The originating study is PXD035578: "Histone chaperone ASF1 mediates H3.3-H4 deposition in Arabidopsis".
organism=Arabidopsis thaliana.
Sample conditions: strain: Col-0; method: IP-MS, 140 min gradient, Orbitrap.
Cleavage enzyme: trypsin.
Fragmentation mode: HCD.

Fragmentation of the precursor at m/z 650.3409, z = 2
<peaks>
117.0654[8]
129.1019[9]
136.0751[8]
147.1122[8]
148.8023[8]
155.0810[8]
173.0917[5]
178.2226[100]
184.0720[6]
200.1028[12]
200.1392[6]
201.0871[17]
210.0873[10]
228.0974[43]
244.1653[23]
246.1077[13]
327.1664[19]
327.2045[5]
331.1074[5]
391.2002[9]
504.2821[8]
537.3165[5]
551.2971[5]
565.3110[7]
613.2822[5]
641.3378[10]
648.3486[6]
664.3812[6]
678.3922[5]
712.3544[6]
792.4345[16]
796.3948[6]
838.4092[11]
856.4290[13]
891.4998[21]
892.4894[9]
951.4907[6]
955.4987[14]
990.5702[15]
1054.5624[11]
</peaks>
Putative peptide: [+57.0215]-STVVNTHLM[+15.9949]PK (likely, 70%); alternatively something else (unlikely, 30%)
Measured neutral mass: 1298.667 Da
Peak annotations: 147.1122 y1 | 244.1653 y2 | 391.2002 y3 | 504.2821 y4 | 641.3378 y5 | 856.4290 y7 | 955.4987 y8 | 1054.5624 y9 | 246.1077 b2 | 796.3948 b7 | 129.1019 y1-H2O | 678.3922 y6-CH4SO | 792.4345 y7-CH4SO | 838.4092 y7-H2O | 891.4998 y8-CH4SO | 990.5702 y9-CH4SO | 228.0974 b2-H2O | 327.1664 b3-H2O | 117.0654 a1